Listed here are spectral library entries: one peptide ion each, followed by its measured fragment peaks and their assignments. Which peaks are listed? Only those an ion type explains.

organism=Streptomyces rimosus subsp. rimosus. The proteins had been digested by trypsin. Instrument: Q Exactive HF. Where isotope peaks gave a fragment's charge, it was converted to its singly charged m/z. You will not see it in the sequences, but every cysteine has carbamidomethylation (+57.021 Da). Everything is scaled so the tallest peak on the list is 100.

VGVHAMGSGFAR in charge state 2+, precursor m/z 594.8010
> 104.054 <5.7> <immonium M>
> 110.072 <77.1> <immonium H>
> 112.088 <4.0> <immonium R-NH3>
> 120.081 <7.8> <immonium F>
> 129.103 <5.0> <a2>
> 157.098 <6.2> <b2>
> 158.092 <5.5> <y1-NH3>
> 175.120 <26.7> <y1>
> 181.109 <7.6> <HA-CO internal>
> 209.104 <22.4> <HA internal>
> 229.131 <5.9> <y2-NH3>
> 237.136 <5.6> <VH internal>
> 294.157 <6.4> <GVH internal>
> 365.193 <3.5> <GVHA internal>
> 365.231 <17.1> <a4>
> 393.227 <16.9> <b4>
> 436.269 <8.0> <a5>
> 450.247 <3.6> <y4>
> 464.264 <14.2> <b5>
> 537.280 <4.2> <y5>
> 576.291 <3.4> <y6-H2O>
> 577.274 <11.0> <y6-NH3>
> 725.342 <67.1> <y7>
> 796.379 <100.0> <b9>
> 933.439 <99.7> <y9>
> 1032.503 <5.2> <y10>
> 1089.530 <16.8> <y11>
Confidence: 99%